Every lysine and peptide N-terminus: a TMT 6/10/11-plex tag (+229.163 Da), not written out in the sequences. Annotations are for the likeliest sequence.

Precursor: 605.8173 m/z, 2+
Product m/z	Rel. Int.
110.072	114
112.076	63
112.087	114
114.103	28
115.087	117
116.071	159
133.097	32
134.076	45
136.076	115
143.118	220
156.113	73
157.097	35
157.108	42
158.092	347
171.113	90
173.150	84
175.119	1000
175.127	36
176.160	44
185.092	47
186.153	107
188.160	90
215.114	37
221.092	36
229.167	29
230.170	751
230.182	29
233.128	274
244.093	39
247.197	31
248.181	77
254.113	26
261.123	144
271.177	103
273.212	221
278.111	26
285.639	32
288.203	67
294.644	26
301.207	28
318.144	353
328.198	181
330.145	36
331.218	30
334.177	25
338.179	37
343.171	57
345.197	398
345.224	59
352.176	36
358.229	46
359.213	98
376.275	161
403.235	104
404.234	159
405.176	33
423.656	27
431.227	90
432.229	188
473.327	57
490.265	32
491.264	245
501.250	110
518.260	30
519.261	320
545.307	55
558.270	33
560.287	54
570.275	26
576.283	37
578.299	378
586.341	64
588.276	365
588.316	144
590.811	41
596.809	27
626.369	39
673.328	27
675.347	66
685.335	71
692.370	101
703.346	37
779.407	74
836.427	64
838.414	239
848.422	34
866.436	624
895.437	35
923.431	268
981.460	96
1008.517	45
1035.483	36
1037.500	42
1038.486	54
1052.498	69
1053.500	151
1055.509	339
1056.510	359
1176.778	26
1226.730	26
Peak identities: 175.119 y1; 288.203 y2; 345.224 y3; 692.370 y6; 779.407 y7; 866.436 y8; 345.197 b1; 432.229 b2; 519.261 b3; 703.346 b5; 923.431 b7; 157.108 y1-H2O; 158.092 y1-NH3; 271.177 y2-NH3; 328.198 y3-NH3; 588.316 y5-NH3; 675.347 y6-NH3; 338.179 y6-NH3++; 848.422 y8-H2O; 501.250 b3-H2O; 685.335 b5-H2O; 404.234 a2; 491.264 a3; 895.437 a7; 596.809 precursor-H2O++; 143.118 int GL-CO; 157.097 int SP-CO; 171.113 int GL; 185.092 int SP; 221.092 int YG; 233.128 int PY-CO; 261.123 int PY; 318.144 int PYG; 334.177 int YGL; 405.176 int SPYG; 431.227 int PYGL; 112.087 imm. R-NH3; 136.076 imm. Y; 230.170 whole tag
Peptide matches:
  DSSSPYGLR (confident, 99%)
Modifications: only the fixed ones
Chemical formula: C49[13C]4H84N13[15N]O18
Calculated mass: 1209.6193 Da
Precursor error: +0.7 ppm
Explained intensity: 59%
Backbone bonds with an ion: 7 of 8
Observed mass: 1209.620 Da

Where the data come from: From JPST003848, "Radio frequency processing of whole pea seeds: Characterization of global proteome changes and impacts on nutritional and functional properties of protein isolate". The analysed material came from Lathyrus oleraceus subsp. oleraceus. Sample details: material: seed protein isolate. Proteins were cut into peptides with trypsin. The peptide ions were fragmented by HCD; the mass spectrometer was Q Exactive.